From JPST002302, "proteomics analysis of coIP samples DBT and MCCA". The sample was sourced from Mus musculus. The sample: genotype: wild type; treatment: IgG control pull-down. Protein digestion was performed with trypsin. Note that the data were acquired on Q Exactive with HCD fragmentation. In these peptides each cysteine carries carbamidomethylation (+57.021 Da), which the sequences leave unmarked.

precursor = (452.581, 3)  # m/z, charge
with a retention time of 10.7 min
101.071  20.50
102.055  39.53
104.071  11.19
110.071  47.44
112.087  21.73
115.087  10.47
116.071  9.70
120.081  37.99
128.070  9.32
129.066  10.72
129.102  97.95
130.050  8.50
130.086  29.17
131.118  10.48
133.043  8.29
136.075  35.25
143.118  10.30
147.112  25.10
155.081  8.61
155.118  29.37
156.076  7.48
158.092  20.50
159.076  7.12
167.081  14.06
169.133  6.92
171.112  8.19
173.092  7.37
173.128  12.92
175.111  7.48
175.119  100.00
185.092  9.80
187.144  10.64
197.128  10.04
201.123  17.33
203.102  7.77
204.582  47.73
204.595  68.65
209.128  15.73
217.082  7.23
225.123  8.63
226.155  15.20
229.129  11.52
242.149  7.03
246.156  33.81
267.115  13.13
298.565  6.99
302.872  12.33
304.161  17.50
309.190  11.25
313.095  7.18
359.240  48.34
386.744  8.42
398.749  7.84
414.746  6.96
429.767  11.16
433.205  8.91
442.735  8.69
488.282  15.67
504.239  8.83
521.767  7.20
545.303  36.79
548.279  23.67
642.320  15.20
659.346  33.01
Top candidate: [+26.0157]-AKLQTENGELAR 75%
Observed mass: 1354.721 Da
Fragment ions:
y1 +R 175.119
y2 +A 246.156
y3 +L 359.240
y4 +E 488.282
y5 +G 545.303
y6 +N 659.346
b2 +[+26.0157]-AK 226.155
y1-NH3 158.092
y2-NH3 229.129
y6-NH3 642.320
b2-NH3 209.128
imm. Q 101.071
imm. E 102.055
imm. R-NH3 112.087